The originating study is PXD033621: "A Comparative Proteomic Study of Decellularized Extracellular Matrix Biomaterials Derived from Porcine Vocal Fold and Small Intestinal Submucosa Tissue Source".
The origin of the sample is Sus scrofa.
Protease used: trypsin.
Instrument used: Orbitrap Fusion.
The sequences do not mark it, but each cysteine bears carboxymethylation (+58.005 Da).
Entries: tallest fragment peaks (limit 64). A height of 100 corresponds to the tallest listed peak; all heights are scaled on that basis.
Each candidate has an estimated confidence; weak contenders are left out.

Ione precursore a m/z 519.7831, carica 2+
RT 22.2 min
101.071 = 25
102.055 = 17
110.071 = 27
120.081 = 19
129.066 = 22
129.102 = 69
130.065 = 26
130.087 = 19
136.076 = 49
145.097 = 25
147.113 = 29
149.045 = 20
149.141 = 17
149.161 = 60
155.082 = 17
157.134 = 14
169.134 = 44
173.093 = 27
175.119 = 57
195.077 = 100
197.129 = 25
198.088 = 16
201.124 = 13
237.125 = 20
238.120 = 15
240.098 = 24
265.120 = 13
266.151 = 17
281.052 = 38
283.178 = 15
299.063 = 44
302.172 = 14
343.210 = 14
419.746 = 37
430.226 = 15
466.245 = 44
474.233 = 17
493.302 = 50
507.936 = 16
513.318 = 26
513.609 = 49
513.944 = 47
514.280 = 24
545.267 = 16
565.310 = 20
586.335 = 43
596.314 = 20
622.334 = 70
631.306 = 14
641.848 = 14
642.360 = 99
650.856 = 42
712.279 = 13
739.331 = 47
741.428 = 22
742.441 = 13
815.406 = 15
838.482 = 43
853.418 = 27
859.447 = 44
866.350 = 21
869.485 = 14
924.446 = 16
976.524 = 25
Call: AEPVEAVAPR (prob. 0.99)
Molecular formula: C45H75N13O15; Matched intensity: 18%
Assigned peaks:
642.36 → y6
175.12 → y1
838.48 → y8
419.75 → y8^2+
173.09 → a2
513.32 → y5
741.43 → y7
102.06 → Imm-E
343.21 → y3